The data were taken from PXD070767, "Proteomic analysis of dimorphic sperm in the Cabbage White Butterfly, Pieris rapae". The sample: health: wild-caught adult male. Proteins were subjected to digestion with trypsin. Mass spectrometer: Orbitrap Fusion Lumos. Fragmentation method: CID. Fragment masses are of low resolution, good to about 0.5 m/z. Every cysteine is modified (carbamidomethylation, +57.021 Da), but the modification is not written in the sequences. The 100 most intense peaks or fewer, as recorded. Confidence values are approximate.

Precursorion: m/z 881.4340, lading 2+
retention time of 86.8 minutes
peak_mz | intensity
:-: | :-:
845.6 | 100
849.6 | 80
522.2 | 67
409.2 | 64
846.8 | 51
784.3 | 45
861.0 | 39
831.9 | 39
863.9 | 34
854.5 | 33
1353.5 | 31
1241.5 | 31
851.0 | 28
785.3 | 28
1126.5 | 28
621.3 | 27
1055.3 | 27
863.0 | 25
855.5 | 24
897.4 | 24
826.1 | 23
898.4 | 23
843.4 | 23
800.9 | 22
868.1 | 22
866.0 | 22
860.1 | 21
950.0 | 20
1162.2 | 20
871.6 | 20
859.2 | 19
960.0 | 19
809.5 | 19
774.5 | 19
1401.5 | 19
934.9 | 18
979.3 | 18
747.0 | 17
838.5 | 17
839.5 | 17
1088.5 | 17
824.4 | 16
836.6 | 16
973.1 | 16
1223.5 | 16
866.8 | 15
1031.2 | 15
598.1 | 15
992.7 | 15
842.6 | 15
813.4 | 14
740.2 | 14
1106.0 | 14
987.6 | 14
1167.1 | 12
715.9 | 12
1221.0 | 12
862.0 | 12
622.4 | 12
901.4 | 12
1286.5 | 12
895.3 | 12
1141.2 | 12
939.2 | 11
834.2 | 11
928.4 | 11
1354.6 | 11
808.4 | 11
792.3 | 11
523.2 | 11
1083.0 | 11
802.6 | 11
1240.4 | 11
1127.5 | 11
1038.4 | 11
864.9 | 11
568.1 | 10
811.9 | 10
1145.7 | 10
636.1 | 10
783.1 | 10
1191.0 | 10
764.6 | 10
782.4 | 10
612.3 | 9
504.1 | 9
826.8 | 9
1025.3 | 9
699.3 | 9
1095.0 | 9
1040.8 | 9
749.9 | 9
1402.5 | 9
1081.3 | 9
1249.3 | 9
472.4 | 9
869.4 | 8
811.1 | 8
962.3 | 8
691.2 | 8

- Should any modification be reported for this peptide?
  No modification to report.

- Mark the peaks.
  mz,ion
409.2,y3 +SFR
522.2,y4 +I
621.3,y5 +V
784.3,y6 +Y
897.4,y7 +L
1126.5,y9 +TQ
1286.5,y10 +C
831.9,y13^2+ +FND
636.1,b5
1240.4,b10
1353.5,b11 +I
523.2,y4 isotope
622.4,y5 isotope
785.3,y6 isotope
1127.5,y9 isotope
1354.6,b11 isotope

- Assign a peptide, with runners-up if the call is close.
  #1 VFNDCTQLYVISFR (high, 99%)

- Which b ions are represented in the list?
  b5, b10 and b11.

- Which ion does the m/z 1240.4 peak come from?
  The signal at m/z 1240.4 is annotated b10: the first 10 residues (VFNDCTQLYV), charge 1+.

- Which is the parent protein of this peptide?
  Uncharacterized protein (PIBRA_LOCUS11083, A0A9P0TT84, Pieris brassicae), residues 142 to 155; it is shared, with other genes numbering 1.

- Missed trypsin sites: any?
  The peptide contains none.